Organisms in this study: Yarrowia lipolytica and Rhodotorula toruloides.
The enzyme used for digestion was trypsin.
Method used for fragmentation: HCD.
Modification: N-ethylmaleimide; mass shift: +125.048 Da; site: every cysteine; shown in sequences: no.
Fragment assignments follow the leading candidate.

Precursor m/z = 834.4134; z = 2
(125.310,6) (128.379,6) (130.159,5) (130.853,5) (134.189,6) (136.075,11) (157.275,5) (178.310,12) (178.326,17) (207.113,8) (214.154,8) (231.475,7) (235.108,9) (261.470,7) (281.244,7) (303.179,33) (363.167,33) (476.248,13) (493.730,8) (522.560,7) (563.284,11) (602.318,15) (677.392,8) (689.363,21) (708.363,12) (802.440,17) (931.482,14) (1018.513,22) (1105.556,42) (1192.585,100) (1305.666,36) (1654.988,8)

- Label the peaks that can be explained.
  303.179 -> y2 +QR | 602.318 -> y5 +ALD | 689.363 -> y6 +S | 802.440 -> y7 +L | 931.482 -> y8 +E | 1018.513 -> y9 +S | 1105.556 -> y10 +S | 1192.585 -> y11 +S | 1305.666 -> y12 +L | 235.108 -> b2 +YA | 363.167 -> b3 +Q | 476.248 -> b4 +L | 563.284 -> b5 +S | 708.363 -> y13-H2O(2+) | 207.113 -> a2 | 136.075 -> Y immonium

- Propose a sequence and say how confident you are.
  - YAQLSSSELSALDQR, probability 99%

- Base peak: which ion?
  It is y11 at m/z 1192.585: the last 11 residues (SSSELSALDQR), charge 1+.